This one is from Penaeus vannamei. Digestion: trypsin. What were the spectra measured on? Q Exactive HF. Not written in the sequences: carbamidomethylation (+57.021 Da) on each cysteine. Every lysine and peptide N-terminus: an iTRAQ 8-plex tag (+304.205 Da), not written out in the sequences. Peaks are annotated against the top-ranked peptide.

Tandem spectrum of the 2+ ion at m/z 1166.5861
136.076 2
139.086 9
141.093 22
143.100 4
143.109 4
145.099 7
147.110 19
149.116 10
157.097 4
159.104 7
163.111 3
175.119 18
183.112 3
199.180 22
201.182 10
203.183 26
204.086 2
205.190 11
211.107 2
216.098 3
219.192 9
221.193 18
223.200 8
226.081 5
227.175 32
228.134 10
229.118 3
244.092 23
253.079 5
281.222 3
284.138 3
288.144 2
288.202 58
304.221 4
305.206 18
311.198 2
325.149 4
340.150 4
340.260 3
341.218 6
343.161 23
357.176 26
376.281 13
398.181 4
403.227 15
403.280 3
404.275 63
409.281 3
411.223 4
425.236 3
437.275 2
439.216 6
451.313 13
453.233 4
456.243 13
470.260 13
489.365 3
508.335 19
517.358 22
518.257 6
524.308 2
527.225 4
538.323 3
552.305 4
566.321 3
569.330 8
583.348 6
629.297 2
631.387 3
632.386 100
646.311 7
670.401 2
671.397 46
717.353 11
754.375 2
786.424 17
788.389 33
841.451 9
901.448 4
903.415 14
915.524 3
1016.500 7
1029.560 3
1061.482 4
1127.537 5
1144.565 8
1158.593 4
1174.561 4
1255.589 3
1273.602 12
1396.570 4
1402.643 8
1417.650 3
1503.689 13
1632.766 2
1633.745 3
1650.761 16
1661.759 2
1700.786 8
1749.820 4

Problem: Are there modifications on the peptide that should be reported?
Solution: Yes, the following: deamidation on N11.

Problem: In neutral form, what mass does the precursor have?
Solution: By the relation M = (m/z − 1.00728) × 2, M is 2331.158 Da.

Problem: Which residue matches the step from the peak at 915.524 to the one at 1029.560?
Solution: The two peaks differ by 114.036; this matches asparagine (N), residue mass 114.043.

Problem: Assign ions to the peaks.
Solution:
632.386,b3
404.275,b1
671.397,y3
357.176,int. NEL
517.358,b2
508.335,y2
786.424,y4
376.281,a1
451.313,y1
1700.786,y11
1158.593,b7
1061.482,y6
398.181,int. PWN
1174.561,y7
901.448,y5
1029.560,b6
1417.650,y9
915.524,b5
489.365,a2
136.076,imm Y
1661.759,b11

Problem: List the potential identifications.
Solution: VLDPWNELCDN[Deamidated]YGK
Match confidence: 99%
Other possibilities: -